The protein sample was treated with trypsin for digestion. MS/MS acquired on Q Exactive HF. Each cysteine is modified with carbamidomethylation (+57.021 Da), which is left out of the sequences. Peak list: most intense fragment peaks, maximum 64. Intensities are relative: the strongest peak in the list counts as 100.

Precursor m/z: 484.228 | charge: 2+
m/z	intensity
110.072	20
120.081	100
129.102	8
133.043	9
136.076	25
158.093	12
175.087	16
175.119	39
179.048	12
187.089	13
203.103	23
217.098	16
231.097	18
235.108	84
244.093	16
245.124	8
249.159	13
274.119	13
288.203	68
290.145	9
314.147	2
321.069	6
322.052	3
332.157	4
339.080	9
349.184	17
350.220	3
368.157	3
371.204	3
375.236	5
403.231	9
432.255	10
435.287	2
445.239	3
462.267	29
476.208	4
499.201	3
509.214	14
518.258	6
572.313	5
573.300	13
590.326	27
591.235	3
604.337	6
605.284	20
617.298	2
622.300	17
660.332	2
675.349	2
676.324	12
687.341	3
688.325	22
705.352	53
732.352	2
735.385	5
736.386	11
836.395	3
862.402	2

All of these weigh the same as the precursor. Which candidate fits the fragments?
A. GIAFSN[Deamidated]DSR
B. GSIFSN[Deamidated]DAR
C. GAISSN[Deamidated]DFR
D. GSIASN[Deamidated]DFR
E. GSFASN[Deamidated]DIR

Option E. How many b and y ions match? 1 for A, 2 for B, 1 for C, 1 for D and 6 for E.

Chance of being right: 0.99
Fragment matches: 120.081 imm(F) | 158.093 y1-17 | 175.119 y1 | 274.119 b3-18 | 288.203 y2 | 403.231 y3 | 518.258 y4 | 605.284 y5 | 676.324 y6